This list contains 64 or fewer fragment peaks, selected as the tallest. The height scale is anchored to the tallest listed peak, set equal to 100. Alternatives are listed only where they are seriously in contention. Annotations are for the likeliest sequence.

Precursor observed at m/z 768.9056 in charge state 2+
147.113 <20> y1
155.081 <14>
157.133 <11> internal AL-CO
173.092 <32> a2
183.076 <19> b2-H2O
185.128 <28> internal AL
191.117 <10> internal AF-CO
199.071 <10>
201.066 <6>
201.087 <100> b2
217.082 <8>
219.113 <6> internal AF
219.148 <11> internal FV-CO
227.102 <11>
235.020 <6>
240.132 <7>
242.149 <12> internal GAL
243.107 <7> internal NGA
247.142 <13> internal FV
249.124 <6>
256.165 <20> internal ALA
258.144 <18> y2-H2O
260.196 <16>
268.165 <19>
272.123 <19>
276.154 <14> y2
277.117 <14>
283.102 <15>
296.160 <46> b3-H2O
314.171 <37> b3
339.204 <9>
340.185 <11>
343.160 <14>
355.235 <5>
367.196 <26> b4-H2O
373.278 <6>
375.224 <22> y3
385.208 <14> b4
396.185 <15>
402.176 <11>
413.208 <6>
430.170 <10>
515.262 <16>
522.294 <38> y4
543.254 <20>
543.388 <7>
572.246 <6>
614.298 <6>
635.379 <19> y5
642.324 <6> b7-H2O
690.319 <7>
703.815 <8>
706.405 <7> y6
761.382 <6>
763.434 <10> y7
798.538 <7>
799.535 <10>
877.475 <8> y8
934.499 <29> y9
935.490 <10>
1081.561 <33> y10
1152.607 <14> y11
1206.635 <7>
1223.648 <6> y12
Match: EALAAFGNGALFVEK - 0.99
Molecular formula: C71H109N17O21
Error: -1.1 ppm
Bond coverage: 13 of 14
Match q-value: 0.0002
Source protein: Pyruvate carboxylase, mitochondrial (PC, P11498)
Residues: 223-237
Specificity: one end was not made by the enzyme
Residues the ladder does not order: E1-A2

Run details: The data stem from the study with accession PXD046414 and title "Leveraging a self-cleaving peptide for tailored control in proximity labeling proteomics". The biological material was derived from Homo sapiens. Peptides were produced with trypsin as the protease. Mass spectrometer used: Q Exactive HF. Fragment m/z values are singly charged equivalents where a charge could be assigned, and as recorded otherwise.